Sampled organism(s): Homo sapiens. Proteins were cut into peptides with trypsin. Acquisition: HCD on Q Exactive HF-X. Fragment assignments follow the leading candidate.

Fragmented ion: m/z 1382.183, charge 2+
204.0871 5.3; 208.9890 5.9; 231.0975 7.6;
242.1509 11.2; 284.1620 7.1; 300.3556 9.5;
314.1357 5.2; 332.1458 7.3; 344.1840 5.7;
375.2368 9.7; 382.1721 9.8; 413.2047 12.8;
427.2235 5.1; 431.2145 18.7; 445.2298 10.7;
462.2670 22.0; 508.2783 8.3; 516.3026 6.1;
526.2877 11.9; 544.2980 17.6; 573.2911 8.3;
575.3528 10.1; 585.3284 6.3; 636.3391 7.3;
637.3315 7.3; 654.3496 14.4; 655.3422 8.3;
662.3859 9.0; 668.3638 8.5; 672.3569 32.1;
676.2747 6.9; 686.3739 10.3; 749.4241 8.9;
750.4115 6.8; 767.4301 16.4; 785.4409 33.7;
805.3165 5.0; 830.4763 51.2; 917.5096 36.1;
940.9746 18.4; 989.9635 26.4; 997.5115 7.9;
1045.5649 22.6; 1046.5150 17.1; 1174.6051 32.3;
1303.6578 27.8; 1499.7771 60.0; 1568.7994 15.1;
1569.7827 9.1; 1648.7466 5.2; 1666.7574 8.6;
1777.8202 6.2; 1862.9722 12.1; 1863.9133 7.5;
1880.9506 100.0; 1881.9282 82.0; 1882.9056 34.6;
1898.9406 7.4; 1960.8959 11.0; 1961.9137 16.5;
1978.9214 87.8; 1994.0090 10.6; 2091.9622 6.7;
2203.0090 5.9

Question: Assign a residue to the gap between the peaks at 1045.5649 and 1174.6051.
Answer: The interval measures 129.0402 and matches glutamate (E), residue mass 129.0426.

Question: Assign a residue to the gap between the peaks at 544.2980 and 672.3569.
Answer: For a gap of 128.0589, the match is glutamine (Q), with residue mass 128.0586.

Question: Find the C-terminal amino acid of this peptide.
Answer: Arginine, R.

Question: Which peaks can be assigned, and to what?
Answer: 375.2368 (y3); 462.2670 (y4); 575.3528 (y5); 662.3859 (y6); 830.4763 (y8); 917.5096 (y9); 1045.5649 (y10); 1174.6051 (y11); 1303.6578 (y12); 1499.7771 (y14); 1666.7574 (y15); 1978.9214 (y18); 989.9635 (y18 2+); 1046.5150 (y19 2+); 431.2145 (b4); 544.2980 (b5); 672.3569 (b6); 785.4409 (b7); 1568.7994 (y15-H3PO4); 1648.7466 (y15-H2O); 1777.8202 (y16-NH3); 1880.9506 (y18-H3PO4); 1960.8959 (y18-H2O); 1961.9137 (y18-NH3); 940.9746 (y18-H3PO4 2+); 1994.0090 (y19-H3PO4); 997.5115 (y19-H3PO4 2+); 2203.0090 (y20-NH3); 284.1620 (b3-H2O); 413.2047 (b4-H2O); 526.2877 (b5-H2O); 654.3496 (b6-H2O); 767.4301 (b7-H2O); 516.3026 (a5); 231.0975 (internal TE); 242.1509 (internal IQ); 314.1357 (internal TTE-H2O); 332.1458 (internal TTE); 344.1840 (internal TEI); 445.2298 (internal TTEI); 676.2747 (internal PSQS(ph)PV)

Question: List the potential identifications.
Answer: VTTEIQLPSQS(ph)PVEEQSPASLSSLR, 98%

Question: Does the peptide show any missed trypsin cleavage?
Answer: Missed cleavages: none.

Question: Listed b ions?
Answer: b4, b5, b6 and b7.